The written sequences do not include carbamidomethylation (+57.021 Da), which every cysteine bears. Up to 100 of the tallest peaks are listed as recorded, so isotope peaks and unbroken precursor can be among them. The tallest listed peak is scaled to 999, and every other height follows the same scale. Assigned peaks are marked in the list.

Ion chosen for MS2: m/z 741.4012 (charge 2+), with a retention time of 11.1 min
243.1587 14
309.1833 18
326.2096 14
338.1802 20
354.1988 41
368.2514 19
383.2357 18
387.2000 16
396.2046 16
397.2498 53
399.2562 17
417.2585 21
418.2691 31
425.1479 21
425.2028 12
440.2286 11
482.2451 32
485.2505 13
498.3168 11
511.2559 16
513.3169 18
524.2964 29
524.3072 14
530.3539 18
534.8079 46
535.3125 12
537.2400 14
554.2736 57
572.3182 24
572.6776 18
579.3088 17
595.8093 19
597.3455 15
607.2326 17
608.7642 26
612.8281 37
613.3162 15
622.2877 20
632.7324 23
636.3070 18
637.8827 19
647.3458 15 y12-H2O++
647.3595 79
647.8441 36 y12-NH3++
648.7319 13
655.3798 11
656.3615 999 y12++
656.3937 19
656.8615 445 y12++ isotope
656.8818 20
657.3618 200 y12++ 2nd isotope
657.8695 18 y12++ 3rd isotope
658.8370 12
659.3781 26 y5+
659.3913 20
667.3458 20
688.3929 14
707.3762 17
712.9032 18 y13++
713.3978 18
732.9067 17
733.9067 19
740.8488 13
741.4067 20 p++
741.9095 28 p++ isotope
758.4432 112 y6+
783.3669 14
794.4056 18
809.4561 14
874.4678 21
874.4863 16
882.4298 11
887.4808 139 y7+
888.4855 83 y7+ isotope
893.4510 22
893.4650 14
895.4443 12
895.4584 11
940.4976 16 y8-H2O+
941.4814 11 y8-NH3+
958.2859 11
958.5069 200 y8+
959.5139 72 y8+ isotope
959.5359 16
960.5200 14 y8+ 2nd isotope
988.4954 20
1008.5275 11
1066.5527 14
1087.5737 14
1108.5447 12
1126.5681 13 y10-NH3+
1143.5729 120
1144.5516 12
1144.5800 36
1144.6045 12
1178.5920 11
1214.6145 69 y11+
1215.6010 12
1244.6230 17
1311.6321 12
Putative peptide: GLPAGQAEVEIIER 0.95
Modifications: none
Monoisotopic mass: 1480.7886 Da
Share of listed intensity explained: 60%
Bonds covered: 7 of 13
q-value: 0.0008
Protein: Cilia- and flagella-associated protein 91 (Cfap91, Q8BRC6)
Protein positions: 229-242
Species: Mus musculus
Measured neutral mass: 1480.788 Da
Residues whose order the peaks leave open: A4-Q6, E10-R14

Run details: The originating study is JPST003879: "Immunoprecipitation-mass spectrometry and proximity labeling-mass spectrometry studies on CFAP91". The sample was prepared from Mus musculus. The study asks which proteins interact with or lie close to the radial spoke 3 protein CFAP91 in mouse testis and sperm. Testis lysates from wild-type mice and from Cfap91 knockout mice rescued with a CFAP91-BioID2-3xFLAG transgene were immunoprecipitated with anti-FLAG. Sperm from the same genotypes were biotin-labelled and streptavidin pull-downs were analysed by LC-MS/MS. Conditions of this sample: method: nanoLC-MS/MS, timsTOF Pro. Peptides were generated by digestion with trypsin.